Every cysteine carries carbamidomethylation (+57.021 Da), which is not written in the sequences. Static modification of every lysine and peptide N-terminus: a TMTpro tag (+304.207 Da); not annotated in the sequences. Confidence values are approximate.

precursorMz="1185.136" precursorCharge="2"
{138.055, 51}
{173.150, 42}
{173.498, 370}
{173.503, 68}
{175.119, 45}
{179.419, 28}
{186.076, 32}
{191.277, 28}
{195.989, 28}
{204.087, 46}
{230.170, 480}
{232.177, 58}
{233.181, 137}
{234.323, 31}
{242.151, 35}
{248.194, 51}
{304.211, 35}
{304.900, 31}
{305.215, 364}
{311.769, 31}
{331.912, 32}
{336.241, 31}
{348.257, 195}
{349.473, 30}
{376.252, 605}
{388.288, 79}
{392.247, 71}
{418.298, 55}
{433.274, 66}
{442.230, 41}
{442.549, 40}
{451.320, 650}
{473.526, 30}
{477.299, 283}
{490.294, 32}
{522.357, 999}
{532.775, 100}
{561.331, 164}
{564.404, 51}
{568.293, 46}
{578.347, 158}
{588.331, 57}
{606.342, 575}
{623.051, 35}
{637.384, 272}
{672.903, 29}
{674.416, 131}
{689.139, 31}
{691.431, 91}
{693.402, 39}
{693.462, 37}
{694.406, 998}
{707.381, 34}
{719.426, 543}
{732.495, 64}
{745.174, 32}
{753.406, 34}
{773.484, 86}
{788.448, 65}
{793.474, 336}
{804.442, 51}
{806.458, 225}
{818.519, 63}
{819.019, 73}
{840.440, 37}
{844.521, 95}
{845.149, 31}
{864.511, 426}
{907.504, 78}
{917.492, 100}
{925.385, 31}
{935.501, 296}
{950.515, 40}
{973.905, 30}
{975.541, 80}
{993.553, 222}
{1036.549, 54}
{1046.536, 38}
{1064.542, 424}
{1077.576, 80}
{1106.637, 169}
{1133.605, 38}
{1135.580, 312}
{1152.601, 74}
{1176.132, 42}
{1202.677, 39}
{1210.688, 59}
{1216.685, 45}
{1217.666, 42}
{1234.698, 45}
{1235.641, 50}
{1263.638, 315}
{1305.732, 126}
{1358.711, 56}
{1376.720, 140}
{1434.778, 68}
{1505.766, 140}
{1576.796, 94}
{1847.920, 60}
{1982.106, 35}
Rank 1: ATELSEEAQLEAVGDAK (confidence 99%)
PTMs: only the fixed ones
Matched intensity: 73%
Bonds covered: 16 of 16
Protein: Chromosome alignment-maintaining phosphoprotein 1 (Champ1, A6IWF8)
Location: 565-581
Protein's organism: Rattus norvegicus
Observed mass: 2368.257 Da
Order taken from the database: none
Matched peaks: 242.151: internal QL; 305.215: whole tag; 348.257: a1; 376.252: b1; 442.230: internal EAQL; 451.320: y1; 477.299: b2; 522.357: y2; 578.347: a3; 588.331: b3-H2O; 606.342: b3; 637.384: y3; 691.431: a4; 694.406: y4; 719.426: b4; 788.448: b5-H2O; 793.474: y5; 806.458: b5; 864.511: y6; 907.504: a6; 917.492: b6-H2O; 935.501: b6; 975.541: y7-H2O; 993.553: y7; 1036.549: a7; 1046.536: b7-H2O; 1064.542: b7; 1106.637: y8; 1135.580: b8; 1176.132: p-H2O^2+; 1216.685: y9-H2O; 1217.666: y9-NH3; 1234.698: y9; 1235.641: a9; 1263.638: b9; 1305.732: y10; 1358.711: b10-H2O; 1376.720: b10; 1434.778: y11; 1505.766: b11; 1576.796: b12; 1847.920: b15

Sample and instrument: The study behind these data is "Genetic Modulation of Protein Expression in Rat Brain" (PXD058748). The origin of the sample is Rattus norvegicus. Conditions of this sample: material: whole brain. Protease for the digest: trypsin. Precursors were fragmented using HCD; instrument: Orbitrap Fusion.